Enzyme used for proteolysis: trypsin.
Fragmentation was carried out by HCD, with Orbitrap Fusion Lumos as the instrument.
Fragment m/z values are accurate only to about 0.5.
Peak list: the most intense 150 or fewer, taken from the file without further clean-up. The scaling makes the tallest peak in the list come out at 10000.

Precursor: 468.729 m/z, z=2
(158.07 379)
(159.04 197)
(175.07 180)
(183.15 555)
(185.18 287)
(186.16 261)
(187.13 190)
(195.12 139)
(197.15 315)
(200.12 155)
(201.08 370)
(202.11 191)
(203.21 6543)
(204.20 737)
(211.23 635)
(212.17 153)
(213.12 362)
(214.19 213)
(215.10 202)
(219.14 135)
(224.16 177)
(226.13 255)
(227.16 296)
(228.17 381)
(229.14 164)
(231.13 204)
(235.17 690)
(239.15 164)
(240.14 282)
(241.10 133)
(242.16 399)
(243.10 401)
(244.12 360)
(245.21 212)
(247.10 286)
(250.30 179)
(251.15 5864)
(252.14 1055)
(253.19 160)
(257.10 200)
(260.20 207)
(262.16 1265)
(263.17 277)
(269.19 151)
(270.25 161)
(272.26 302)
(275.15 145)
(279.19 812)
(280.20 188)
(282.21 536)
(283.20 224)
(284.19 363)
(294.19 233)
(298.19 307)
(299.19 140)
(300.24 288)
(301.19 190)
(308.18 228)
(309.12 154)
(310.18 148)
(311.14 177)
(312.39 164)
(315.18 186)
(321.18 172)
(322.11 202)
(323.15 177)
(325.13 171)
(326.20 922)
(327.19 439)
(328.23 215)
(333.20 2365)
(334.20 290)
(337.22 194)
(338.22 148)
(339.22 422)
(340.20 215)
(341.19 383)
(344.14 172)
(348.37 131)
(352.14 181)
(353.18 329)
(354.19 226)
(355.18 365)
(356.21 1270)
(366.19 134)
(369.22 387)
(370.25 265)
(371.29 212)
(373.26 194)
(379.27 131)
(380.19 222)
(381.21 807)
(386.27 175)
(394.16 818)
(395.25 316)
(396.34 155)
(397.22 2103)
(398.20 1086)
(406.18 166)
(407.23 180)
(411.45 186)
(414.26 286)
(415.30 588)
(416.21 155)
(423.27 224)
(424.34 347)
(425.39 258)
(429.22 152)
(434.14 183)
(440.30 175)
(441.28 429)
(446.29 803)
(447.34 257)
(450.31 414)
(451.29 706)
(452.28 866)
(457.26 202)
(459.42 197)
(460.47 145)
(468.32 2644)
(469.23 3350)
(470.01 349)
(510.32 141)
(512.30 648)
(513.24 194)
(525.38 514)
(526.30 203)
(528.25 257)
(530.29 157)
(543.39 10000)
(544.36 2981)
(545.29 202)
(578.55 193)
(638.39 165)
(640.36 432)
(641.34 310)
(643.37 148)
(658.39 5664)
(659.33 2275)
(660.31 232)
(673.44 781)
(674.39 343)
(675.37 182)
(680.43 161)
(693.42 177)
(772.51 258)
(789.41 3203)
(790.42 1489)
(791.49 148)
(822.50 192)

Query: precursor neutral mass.
935.443 Da [(m/z − 1.00728) × 2].

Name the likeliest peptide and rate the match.
- FMDPLADK (99%)

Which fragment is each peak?
251.15 a2, 262.16 y2, 279.19 b2, 333.20 y3, 394.16 b3, 446.29 y4, 447.34 y4 isotope, 525.38 y5-H2O, 543.39 y5, 544.36 y5 isotope, 640.36 y6-H2O, 658.39 y6, 659.33 y6 isotope, 789.41 y7, 790.42 b7, 791.49 b7 isotope

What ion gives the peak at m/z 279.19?
The signal at m/z 279.19 corresponds to b2, namely the first 2 residues (FM), charge 1+.

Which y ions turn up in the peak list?
y2, y3, y4, y5, y6 and y7.